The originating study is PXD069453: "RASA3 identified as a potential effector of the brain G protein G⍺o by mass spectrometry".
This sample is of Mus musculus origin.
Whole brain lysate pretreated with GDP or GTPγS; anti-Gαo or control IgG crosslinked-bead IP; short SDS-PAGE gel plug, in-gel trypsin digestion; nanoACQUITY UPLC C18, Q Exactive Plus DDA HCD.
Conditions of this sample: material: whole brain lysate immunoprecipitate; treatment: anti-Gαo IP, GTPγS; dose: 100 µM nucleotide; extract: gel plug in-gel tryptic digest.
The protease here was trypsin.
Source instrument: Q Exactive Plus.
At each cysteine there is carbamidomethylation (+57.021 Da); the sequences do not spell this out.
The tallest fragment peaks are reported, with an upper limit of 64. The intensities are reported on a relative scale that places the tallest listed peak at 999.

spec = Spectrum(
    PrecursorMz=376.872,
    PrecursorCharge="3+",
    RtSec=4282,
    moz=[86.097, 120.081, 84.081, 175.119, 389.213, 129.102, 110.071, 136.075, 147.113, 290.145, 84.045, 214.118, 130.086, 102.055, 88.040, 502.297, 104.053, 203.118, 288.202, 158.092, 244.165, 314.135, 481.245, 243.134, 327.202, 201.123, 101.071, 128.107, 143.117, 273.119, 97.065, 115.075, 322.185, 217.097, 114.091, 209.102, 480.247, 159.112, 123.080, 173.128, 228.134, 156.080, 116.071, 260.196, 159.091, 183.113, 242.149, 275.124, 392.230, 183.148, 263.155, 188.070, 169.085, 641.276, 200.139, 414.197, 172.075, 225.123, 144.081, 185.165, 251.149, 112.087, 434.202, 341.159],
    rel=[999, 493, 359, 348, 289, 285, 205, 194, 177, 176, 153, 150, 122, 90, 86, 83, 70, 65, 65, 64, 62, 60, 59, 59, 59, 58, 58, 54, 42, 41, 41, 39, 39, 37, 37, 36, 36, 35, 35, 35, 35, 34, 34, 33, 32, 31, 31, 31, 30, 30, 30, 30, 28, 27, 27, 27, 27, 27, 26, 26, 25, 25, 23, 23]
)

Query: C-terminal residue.
Arginine (R).

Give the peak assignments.
175.119 is y1, 290.145 is y2, 389.213 is y3, 502.297 is y4, 214.118 is b2, 327.202 is b3, 158.092 is y1-NH3, 273.119 is y2-NH3, 414.197 is int LQGD, 84.045 is imm Q-NH3, 86.097 is imm L/I, 88.040 is imm D, 101.071 is imm Q, 112.087 is imm R-NH3

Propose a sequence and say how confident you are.
VNLQGDIVDR, 99%

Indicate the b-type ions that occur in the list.
b2 and b3.

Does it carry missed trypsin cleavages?
None present.

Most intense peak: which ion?
What appears at m/z 86.097 is imm L/I, namely the immonium ion of leucine or isoleucine.

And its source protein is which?
Alpha-adducin (Add1, Q9QYC0), residues 200 to 209.